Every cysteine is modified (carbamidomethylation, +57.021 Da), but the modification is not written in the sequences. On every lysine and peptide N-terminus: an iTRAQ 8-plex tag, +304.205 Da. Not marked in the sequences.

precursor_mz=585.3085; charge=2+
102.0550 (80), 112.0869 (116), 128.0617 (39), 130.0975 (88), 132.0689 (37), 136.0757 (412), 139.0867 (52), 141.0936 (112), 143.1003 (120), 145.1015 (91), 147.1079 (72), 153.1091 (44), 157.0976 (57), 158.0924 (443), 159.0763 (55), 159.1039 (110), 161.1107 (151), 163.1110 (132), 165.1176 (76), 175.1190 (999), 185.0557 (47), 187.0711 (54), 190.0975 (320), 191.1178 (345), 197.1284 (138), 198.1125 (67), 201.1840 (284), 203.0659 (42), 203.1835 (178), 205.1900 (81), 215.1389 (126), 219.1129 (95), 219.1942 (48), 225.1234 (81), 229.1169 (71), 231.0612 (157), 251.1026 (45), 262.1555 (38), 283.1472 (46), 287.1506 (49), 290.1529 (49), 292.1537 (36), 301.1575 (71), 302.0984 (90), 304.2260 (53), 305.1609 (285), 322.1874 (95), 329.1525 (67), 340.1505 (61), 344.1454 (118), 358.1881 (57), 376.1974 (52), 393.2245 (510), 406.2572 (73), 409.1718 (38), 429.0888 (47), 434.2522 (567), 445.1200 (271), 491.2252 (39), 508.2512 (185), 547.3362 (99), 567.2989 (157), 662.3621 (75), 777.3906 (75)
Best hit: ELDDAFR
Match probability: 0.99
PTMs: only the fixed ones | Elemental formula: C44[13C]7H80N13[15N]O17 | Mass error: -0.6 ppm | Matched intensity: 44% | Cleavages seen: 6 of 6 | Residues the ladder does not order: none
Annotation:
imm E	102.06
imm R-NH3	112.09
y1-NH3	158.09
y1	175.12
int DDA	302.10
y2-NH3	305.16
y2	322.19
int LDD	344.15
y3-NH3	376.20
y3	393.22
a1	406.26
b1	434.25
y4-NH3	491.23
y4	508.25
b2	547.34
b3	662.36
b4	777.39

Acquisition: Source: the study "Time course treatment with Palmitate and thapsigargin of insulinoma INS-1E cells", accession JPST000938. The sample analysed here came from Rattus rattus. Digestion protease: trypsin. Instrument: LTQ Orbitrap Velos; fragmentation: HCD.